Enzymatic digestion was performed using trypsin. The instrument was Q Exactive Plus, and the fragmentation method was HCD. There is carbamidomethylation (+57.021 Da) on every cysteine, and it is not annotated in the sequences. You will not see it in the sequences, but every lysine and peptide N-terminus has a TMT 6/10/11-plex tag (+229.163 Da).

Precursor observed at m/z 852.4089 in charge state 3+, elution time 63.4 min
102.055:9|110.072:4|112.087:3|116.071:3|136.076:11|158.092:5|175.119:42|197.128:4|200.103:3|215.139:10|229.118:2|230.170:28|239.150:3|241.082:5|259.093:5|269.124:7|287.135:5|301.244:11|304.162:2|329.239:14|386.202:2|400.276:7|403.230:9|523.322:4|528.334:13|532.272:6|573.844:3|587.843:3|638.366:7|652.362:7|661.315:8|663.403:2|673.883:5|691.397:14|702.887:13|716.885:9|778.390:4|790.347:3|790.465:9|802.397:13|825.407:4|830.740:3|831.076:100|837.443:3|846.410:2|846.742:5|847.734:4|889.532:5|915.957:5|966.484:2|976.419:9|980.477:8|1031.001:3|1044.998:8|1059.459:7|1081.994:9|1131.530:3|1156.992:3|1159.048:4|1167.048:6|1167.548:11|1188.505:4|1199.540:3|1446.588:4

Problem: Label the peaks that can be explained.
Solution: 175.119 -> y(1) +R | 304.162 -> y(2) +E | 403.230 -> y(3) +V | 532.272 -> y(4) +E | 661.315 -> y(5) +E | 976.419 -> y(8) +GEE | 329.239 -> b(1) +V | 400.276 -> b(2) +A | 528.334 -> b(3) +Q | 691.397 -> b(4) +Y | 790.465 -> b(5) +V | 889.532 -> b(6) +V | 523.322 -> b(7)²⁺ +R | 587.843 -> b(8)²⁺ +E | 652.362 -> b(9)²⁺ +E | 716.885 -> b(10)²⁺ +E | 158.092 -> y(1)-NH3 | 287.135 -> y(2)-NH3 | 386.202 -> y(3)-NH3 | 1059.459 -> y(9)-CH4SO | 1188.505 -> y(10)-CH4SO | 1446.588 -> y(12)-CH4SO | 301.244 -> a(1) | 663.403 -> a(4) | 831.076 -> precursor-CH4SO³⁺ | 846.410 -> precursor-H2O³⁺ | 102.055 -> Imm-E | 112.087 -> Imm-R-NH3 | 136.076 -> Imm-Y | 230.170 -> tag ion | 846.742 -> precursor-H2O³⁺ iso1

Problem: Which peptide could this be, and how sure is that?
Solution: VAQYVVREEEM[+15.9949]GEEEEVER 99%

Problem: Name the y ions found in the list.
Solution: y1, y2, y3, y4, y5 and y8.